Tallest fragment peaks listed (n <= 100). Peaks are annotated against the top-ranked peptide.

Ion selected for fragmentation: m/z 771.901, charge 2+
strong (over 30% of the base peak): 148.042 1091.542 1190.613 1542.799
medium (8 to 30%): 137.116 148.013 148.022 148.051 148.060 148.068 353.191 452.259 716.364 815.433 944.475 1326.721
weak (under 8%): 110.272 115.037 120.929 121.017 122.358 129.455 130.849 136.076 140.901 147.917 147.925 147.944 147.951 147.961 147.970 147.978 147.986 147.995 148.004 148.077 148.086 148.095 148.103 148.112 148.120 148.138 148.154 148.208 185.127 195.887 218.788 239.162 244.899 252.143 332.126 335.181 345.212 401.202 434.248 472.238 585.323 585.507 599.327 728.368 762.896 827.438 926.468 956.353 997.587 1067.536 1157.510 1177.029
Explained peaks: y1 185.127, int(DK[Label:13C(6)15N(2)]) 252.143, b3-H2O 335.181, b3 353.191, y3 401.202, b4-H2O 434.248, b4 452.259, y4 472.238, y5 585.323, b5 599.327, y6 716.364, b6 728.368, prec-H2O 2+ 762.896, y7 815.433, b7 827.438, y8-H2O 926.468, y8 944.475, y9 1091.542, y10 1190.613, y11 1326.721, prec 1542.799
Call: TDK[Label:13C(6)15N(2)]VFEVMLATDR[Label:13C(6)15N(4)]
Confidence: 0.99
Could also be: -
Modified residues: a heavy SILAC label on K3 and a heavy SILAC label on R13
Theoretical neutral mass: 1541.7878 Da
Intensity explained: 59%
Backbone bonds with an ion: 10 of 12
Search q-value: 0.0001
Stretches of unproven order: T1-D2, T11-D12

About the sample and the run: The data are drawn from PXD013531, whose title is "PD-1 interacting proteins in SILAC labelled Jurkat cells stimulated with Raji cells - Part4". organism=Homo sapiens. The sample: strain: Jurkat T cells with heavy-labelled Raji B cells; material: PD-1-OST affinity-purified complexes from cell lysate; extract: Strep-Tactin affinity purification. Digest: trypsin. Recorded on Orbitrap Fusion Lumos. Multiply charged fragments may be listed at their singly charged m/z, since the data were charge-deconvoluted.